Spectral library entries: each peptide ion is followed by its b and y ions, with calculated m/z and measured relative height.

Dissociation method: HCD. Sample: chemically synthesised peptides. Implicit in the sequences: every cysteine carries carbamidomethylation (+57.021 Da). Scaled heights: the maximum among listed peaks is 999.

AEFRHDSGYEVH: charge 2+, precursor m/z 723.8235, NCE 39
156.08, 999 y1;
201.09, 40 b2;
255.15, 130 y2;
378.67, 20 b6++;
384.19, 20 y3;
422.19, 30 b7++;
450.70, 100 b8++;
504.26, 90 b4;
532.23, 30 b9++;
596.75, 50 b10++;
641.32, 20 b5;
756.34, 120 b6;
843.37, 10 b7;
900.40, 80 b8;
1063.46, 70 b9;
1192.50, 240 b10;
1291.57, 20 b11

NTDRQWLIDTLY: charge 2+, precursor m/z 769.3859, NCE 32
182.08, 120 y1;
216.10, 60 b2;
295.17, 240 y2;
396.21, 20 y3;
401.19, 130 b6++;
457.73, 200 b7++;
487.23, 80 b4;
511.24, 10 y4;
514.27, 80 b8++;
571.78, 70 b9++;
615.28, 140 b5;
622.31, 140 b10++;
801.36, 400 b6;
914.45, 999 b7;
1027.53, 539 b8;
1142.56, 420 b9;
1243.61, 270 b10;
1322.67, 10 y10;
1356.69, 40 b11

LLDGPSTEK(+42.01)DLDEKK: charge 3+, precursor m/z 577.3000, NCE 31
147.11, 100 y1;
227.18, 210 b2;
275.21, 160 y2;
342.20, 50 b3;
399.22, 10 b4;
404.25, 120 y3;
519.28, 110 y4;
523.77, 20 y8++;
574.30, 80 y9++;
617.81, 40 y10++;
632.36, 130 y5;
666.34, 569 y11++;
694.85, 759 y12++;
747.39, 180 y6;
752.36, 999 y13++;
808.90, 250 y14++;
917.49, 220 y7;
1046.54, 260 y8;
1147.58, 190 y9;
1234.62, 160 y10

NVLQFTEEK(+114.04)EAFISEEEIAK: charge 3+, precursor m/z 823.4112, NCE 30
147.11, 100 y1;
214.12, 859 b2;
218.15, 160 y2;
327.20, 360 b3;
331.23, 110 y3;
455.26, 110 b4;
459.74, 30 y8++;
460.28, 90 y4;
589.32, 120 y5;
602.33, 90 b5;
702.34, 50 b11++;
703.38, 70 b6;
718.36, 150 y6;
754.39, 100 y12++;
805.39, 999 y7;
818.91, 50 y13++;
832.42, 40 b7;
883.43, 40 y14++;
918.48, 480 y8;
933.95, 110 y15++;
961.46, 50 b8;
1007.49, 240 y16++;
1065.55, 440 y9;
1071.52, 120 y17++;
1128.06, 190 y18++;
1136.58, 290 y10;
1265.63, 210 y11;
1507.76, 60 y12;
1636.81, 30 y13;
1765.85, 20 y14